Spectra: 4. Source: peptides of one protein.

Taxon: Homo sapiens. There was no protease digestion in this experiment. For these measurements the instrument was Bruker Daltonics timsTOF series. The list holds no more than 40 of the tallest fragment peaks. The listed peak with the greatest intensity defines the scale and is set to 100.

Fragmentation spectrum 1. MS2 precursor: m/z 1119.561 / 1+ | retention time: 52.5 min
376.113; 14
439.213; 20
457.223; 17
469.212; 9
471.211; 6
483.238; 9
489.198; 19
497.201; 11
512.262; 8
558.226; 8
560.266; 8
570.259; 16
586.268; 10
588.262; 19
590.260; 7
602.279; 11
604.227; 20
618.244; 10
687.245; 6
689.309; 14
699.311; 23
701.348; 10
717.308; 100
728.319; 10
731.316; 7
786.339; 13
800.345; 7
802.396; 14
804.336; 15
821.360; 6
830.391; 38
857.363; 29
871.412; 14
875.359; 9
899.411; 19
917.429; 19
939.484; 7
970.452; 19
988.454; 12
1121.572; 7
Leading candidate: EVIDMELSAL
Confidence in the match: secure, 99%
Other candidates: none found
Peak identities: 376.113 internal DME; 457.223 b4; 489.198 internal IDME; 560.266 a5; 570.259 b5-18; 588.262 b5; 689.309 a6; 699.311 b6-18; 717.308 b6; 802.396 a7; 830.391 b7; 899.411 b8-18; 917.429 b8; 970.452 b9-18; 988.454 b9

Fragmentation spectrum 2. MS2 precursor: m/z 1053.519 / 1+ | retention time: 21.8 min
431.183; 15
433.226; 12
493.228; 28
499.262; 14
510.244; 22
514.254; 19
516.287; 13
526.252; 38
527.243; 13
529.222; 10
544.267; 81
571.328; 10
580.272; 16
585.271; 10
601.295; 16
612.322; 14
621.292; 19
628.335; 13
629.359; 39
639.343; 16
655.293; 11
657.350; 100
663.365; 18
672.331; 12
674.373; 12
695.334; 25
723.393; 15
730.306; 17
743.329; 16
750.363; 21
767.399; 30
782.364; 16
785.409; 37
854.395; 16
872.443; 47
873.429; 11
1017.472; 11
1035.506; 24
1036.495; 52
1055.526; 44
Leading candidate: SAISGQLQSY
Confidence in the match: secure, 99%
Other candidates: none found
Peak identities: 510.244 y4; 526.252 b6-18; 527.243 b6-17; 544.267 b6; 621.292 y5-17; 629.359 a7; 639.343 b7-18; 657.350 b7; 695.334 y6; 767.399 b8-18; 782.364 y7; 785.409 b8; 872.443 b9; 1035.506 parent-18; 1036.495 parent-17

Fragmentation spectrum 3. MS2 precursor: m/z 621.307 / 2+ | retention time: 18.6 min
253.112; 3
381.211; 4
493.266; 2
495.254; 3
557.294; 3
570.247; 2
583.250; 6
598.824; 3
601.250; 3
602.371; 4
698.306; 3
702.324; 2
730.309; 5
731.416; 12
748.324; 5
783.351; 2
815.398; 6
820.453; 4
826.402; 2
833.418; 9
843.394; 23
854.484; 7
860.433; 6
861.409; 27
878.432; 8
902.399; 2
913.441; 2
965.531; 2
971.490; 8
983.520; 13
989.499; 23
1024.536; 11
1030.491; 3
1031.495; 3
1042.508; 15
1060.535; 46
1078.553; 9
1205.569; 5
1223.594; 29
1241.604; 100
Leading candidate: EEEGRFLKAY
Confidence in the match: secure, 99%
Other candidates: none found
Peak identities: 253.112 y2; 381.211 y3; 495.254 b8^2+; 583.250 b5-18; 601.250 b5; 730.309 b6-18; 748.324 b6; 833.418 a7; 843.394 b7-18; 854.484 y7; 861.409 b7; 971.490 b8-18; 983.520 y8; 989.499 b8; 1060.535 b9; 1241.604 parent

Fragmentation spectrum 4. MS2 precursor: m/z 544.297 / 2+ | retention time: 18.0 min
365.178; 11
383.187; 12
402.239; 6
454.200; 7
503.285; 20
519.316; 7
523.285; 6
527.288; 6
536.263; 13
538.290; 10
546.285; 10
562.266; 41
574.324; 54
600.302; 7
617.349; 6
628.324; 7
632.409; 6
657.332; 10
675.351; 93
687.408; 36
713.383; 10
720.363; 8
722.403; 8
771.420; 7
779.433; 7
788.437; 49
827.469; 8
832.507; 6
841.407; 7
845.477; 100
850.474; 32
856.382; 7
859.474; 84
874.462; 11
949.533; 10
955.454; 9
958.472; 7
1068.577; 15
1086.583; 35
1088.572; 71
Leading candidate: EVAILYRSH
Confidence in the match: secure, 99%
Other candidates: none found
Peak identities: 562.266 y4; 657.332 y5-18; 675.351 y5; 771.420 y6-17; 788.437 y6; 827.469 b7-18; 845.477 b7; 859.474 y7

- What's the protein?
  E3 ubiquitin-protein ligase RNF213 (RNF213, Q63HN8).